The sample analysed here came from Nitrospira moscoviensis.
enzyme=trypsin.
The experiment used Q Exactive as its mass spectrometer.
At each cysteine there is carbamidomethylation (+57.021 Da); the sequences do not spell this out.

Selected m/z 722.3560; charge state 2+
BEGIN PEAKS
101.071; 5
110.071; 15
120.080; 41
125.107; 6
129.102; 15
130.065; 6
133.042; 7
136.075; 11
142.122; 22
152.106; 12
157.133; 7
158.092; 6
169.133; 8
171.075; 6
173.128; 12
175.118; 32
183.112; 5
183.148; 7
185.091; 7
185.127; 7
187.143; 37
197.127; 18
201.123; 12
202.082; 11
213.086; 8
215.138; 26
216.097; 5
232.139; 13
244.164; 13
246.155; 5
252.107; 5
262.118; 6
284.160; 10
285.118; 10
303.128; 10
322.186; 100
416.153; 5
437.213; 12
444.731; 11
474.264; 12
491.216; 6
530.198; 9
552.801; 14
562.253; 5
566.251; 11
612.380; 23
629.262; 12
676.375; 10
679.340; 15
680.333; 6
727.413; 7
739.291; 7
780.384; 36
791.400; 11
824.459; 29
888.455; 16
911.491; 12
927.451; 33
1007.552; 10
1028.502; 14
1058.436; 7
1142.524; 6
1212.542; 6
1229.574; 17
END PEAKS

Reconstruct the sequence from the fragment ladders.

For the precursor at m/z 722.3560 in charge state 2+, the neutral mass is 1442.697 Da.

The y series goes from the C-terminus, and its starting value is water plus a proton (19.018):
y1 175.118: +156.100 = R
y2 322.186: +147.068 = F
y3 437.213: +115.027 = D
y4 566.251: +129.038 = E
y5 679.340: +113.089 = L/I
y6 780.384: +101.044 = T
y7 927.451: +147.067 = F
y8 1028.502: +101.051 = T
y10 1229.574: +201.072 = a gap consistent with N + S
Delta mass, final y ion to intact peptide (MH+): 214.13 = a gap consistent with L/I + T

These steps get as far as [214.13][201.072]TFTLEDFR, leaving the gaps open. L stands for leucine or isoleucine, which have the same mass.

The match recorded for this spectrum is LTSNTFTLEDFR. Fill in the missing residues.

LT accounts for the 214.13 gap (calc. 214.132).
SN accounts for the 201.072 gap (calc. 201.075).
The whole peptide comes to 1442.704 Da, against 1442.697 measured.

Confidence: 99%
Peaks accounted for: [(175.12, "y1"), (322.19, "y2"), (437.21, "y3"), (566.25, "y4"), (679.34, "y5"), (780.38, "y6"), (927.45, "y7"), (1028.50, "y8"), (1229.57, "y10"), (215.14, "b2"), (158.09, "y1-NH3"), (1212.54, "y10-NH3"), (197.13, "b2-H2O"), (284.16, "b3-H2O"), (187.14, "a2"), (202.08, "int. SN"), (216.10, "int. NT"), (285.12, "int. TSN-H2O"), (303.13, "int. TSN"), (120.08, "imm F")]
Probable co-eluting peptide: YDHNVCSLSLSPDGLM(+15.99)LAR [z=3] - y2 246.16, b3 416.15, b4 530.20, b5 629.26, y6 676.38, y7 791.40, y8 888.46